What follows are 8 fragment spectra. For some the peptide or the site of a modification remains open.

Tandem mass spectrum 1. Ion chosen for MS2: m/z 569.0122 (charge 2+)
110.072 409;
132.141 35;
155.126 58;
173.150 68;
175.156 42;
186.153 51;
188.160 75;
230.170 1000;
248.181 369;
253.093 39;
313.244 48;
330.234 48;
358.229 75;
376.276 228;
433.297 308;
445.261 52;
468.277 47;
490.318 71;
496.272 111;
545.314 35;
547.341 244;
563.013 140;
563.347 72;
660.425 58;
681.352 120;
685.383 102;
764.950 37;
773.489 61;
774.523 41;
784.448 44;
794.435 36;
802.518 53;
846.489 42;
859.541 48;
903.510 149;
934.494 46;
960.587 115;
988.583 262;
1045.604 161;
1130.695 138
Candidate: not identified

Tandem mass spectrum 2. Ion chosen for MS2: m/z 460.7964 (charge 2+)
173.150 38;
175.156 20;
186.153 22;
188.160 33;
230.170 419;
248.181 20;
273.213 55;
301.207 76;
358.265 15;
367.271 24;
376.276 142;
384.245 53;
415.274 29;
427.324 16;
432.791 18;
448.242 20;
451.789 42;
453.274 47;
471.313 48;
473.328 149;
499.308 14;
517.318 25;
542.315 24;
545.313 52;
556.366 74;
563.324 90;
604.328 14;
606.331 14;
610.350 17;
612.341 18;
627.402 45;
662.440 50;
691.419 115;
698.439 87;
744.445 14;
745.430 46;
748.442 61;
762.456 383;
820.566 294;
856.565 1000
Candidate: not identified

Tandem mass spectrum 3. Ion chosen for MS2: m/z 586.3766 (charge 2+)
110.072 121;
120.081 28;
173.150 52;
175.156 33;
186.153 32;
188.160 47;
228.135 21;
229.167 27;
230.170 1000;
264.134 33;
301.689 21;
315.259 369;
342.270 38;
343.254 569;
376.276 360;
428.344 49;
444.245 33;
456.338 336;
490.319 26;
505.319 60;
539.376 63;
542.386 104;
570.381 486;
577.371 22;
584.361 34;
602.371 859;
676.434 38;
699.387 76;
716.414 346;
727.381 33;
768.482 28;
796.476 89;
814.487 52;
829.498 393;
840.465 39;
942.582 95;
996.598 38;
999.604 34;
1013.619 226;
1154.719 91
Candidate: unknown

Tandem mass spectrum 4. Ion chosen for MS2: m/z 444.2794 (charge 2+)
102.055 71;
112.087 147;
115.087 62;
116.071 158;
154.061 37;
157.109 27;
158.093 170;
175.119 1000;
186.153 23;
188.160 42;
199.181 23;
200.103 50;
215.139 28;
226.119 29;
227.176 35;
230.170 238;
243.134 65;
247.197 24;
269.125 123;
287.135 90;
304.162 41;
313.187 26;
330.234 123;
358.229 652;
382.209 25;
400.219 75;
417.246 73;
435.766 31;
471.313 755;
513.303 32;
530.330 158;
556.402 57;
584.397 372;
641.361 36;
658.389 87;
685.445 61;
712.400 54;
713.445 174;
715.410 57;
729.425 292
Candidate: unidentified

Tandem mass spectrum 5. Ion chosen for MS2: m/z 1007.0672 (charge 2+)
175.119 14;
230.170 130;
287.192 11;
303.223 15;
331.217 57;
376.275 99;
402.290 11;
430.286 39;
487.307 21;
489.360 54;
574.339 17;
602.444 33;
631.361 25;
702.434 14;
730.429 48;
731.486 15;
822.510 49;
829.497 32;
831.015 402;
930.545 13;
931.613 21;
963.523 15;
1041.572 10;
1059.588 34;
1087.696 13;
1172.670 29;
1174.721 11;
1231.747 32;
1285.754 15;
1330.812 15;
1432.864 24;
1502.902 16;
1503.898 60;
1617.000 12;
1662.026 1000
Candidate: unidentified

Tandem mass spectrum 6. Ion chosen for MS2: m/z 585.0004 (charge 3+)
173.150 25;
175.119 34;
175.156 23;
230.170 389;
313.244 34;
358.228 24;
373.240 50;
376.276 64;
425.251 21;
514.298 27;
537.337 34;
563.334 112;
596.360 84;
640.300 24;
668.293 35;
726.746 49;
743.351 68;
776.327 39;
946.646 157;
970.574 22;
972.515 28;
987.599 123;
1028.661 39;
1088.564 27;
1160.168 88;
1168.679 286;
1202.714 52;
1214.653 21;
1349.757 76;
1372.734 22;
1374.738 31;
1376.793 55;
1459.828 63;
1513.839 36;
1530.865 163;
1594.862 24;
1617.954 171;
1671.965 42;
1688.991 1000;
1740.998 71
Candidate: (tmt)-M(ox)NNSDK(tmt)NVK(tmt) [0.50]
Assigned peaks: tag ion at 230.170, y1 at 376.276, b5-64 at 743.351, y4 at 946.646, b7-64 at 1214.653, y8 at 1376.793

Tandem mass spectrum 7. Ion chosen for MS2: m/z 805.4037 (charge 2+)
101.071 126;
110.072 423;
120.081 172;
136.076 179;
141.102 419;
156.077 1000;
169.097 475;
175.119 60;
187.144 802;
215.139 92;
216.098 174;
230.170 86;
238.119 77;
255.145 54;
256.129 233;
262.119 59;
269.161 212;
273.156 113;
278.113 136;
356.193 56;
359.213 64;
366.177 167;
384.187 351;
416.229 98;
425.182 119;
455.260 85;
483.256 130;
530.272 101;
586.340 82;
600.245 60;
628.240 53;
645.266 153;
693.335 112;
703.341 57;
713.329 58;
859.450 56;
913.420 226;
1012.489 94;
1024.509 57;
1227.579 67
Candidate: no confident match

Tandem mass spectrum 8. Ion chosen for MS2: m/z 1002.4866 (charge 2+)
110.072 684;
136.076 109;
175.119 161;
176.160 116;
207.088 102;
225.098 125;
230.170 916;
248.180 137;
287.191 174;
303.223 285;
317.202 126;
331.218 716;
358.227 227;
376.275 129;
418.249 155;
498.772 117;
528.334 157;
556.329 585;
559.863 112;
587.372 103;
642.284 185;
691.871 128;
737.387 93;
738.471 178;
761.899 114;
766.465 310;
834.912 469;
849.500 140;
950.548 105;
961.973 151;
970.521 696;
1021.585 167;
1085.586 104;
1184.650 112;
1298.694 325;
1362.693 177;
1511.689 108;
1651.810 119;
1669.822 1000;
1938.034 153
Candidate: (tmt)-TPQPIM(ox)TAYNHSENGV [0.75]
Assigned peaks: immonium H at 110.072, immonium Y at 136.076, tag ion at 230.170, a1 at 303.223, b1 at 331.218, a3 at 528.334, b3 at 556.329, y6 at 642.284, a5 at 738.471, b5 at 766.465, b6-64 at 849.500, b7-64 at 950.548, b8-64 at 1021.585, b8 at 1085.586, b9-64 at 1184.650, b10-64 at 1298.694, b10 at 1362.693

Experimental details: The origin of the sample is Staphylococcus aureus. The proteins were cleaved with trypsin. What were the spectra measured on? Q Exactive.